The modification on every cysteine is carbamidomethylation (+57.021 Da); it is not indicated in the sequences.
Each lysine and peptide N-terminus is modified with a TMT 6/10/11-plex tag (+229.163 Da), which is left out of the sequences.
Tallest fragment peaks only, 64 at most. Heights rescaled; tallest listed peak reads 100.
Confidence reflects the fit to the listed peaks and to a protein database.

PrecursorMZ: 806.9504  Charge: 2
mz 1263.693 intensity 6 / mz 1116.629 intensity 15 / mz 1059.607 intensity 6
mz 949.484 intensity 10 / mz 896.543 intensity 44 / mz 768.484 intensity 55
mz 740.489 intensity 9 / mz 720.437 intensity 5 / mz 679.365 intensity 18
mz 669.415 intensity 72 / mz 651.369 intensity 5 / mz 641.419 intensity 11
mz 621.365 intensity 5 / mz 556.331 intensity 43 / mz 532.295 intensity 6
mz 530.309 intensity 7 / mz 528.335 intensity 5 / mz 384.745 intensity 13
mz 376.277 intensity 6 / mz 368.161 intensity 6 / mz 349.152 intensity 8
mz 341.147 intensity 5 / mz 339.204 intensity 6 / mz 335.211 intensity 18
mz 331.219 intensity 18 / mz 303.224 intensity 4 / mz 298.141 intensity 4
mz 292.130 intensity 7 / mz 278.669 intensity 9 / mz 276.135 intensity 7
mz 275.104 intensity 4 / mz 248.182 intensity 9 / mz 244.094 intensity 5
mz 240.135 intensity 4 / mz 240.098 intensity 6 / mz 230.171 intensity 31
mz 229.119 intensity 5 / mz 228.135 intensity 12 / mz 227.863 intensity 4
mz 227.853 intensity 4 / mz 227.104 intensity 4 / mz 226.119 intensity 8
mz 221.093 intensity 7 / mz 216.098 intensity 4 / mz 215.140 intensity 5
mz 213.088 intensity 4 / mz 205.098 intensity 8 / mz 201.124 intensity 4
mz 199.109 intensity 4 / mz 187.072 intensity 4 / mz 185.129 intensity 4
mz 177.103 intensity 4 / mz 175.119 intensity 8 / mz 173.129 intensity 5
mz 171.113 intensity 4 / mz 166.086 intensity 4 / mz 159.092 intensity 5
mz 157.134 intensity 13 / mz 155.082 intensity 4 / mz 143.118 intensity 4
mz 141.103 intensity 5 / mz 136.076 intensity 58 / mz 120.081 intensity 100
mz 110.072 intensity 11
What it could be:
1. TPQLVQYGFAIF, 99%
PTMs: only the fixed ones | Molecular formula: C76[13C]4H118N15[15N]O19 | Error: -0.1 ppm | Matched intensity: 71% | Cleavages seen: 9 of 11 | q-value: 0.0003 | Neutral mass: 1611.886 Da
Identified fragments: 166.086 y1+ | 331.219 b1+ | 556.331 b3+ | 669.415 b4+ | 768.484 b5+ | 896.543 b6+ | 1059.607 b7+ | 1116.629 b8+ | 1263.693 b9+ | 303.224 a1+ | 528.335 a3+ | 641.419 a4+ | 740.489 a5+ | 157.134 int(AI-CO) | 177.103 int(GF-CO) | 185.129 int(AI) | 205.098 int(GF) | 221.093 int(YG) | 226.119 int(PQ) | 228.135 int(VQ) | 276.135 int(GFA) | 292.130 int(QY) | 339.204 int(PQL) | 349.152 int(QYG) | 368.161 int(YGF) | 120.081 immonium F | 136.076 immonium Y | 230.171 cleaved tag

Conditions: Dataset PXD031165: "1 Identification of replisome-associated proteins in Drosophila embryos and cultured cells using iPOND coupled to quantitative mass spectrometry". Sampled organism(s): Drosophila melanogaster. Protease used: trypsin. Dissociation method: HCD.